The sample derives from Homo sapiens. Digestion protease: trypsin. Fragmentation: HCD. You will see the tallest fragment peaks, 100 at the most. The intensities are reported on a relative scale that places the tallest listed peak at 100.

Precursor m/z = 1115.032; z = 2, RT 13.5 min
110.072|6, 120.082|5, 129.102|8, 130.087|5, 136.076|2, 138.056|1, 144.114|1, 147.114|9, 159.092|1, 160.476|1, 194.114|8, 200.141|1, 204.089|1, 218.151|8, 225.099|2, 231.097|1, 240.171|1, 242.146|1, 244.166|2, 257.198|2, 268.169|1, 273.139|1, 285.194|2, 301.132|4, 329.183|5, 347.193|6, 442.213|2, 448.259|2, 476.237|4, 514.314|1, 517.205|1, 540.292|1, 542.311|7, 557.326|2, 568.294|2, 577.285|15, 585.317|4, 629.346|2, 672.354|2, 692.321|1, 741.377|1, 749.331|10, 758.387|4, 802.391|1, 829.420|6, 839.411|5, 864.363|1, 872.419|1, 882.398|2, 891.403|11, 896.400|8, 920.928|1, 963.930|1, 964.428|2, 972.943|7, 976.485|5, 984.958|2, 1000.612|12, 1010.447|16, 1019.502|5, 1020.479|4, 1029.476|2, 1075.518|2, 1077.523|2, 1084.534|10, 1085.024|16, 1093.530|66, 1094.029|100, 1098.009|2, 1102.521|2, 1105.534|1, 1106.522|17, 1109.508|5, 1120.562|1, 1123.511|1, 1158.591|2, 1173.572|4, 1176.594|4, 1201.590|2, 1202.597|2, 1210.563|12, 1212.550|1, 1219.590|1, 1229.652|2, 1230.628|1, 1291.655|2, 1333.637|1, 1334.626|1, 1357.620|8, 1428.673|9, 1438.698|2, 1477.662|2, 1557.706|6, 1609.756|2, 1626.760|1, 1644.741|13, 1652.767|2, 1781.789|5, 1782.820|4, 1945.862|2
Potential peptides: {"(carb)-KLYHSEAFTVNFGDTEEAK": "secure"}
Mods: carbamylation on the N-terminus | Monoisotopic mass: 2228.0386 Da | Matched intensity: 46% | Backbone bonds with an ion: 18 of 18 | Protein: Alpha-1-antitrypsin (SERPINA1, P01009) | Residues: 160-178 | Protein's organism: Homo sapiens | Observed mass: 2228.049 Da
Assignments:
ion	m/z
H immonium	110.07
F immonium	120.08
y1-H2O	129.10
y1-NH3	130.09
Y immonium	136.08
a1	144.11
y1	147.11
y2-H2O	200.14
y2	218.15
int HS	225.10
int TE	231.10
a2	257.20
b2-NH3	268.17
b2	285.19
int YH	301.13
y3-H2O	329.18
y3	347.19
b3	448.26
y4	476.24
int YHSE	517.21
b4-NH3	568.29
y5	577.29
b4	585.32
b5	672.35
y6	692.32
y7	749.33
b7	872.42
y16-H2O²⁺	882.40
y16²⁺	891.40
y8	896.40
y17-H2O²⁺	963.93
y17-NH3²⁺	964.43
y17²⁺	972.94
y9	1010.45
b8	1019.50
y18-H2O²⁺	1020.48
y18²⁺	1029.48
b9-H2O	1102.52
prec-NH3²⁺	1106.52
y10	1109.51
b9	1120.56
b10-H2O	1201.59
b10-NH3	1202.60
y11	1210.56
b10	1219.59
b11	1333.64
y12	1357.62
y13	1428.67
y14	1557.71
y15-H2O	1626.76
y15	1644.74
b14	1652.77
y16	1781.79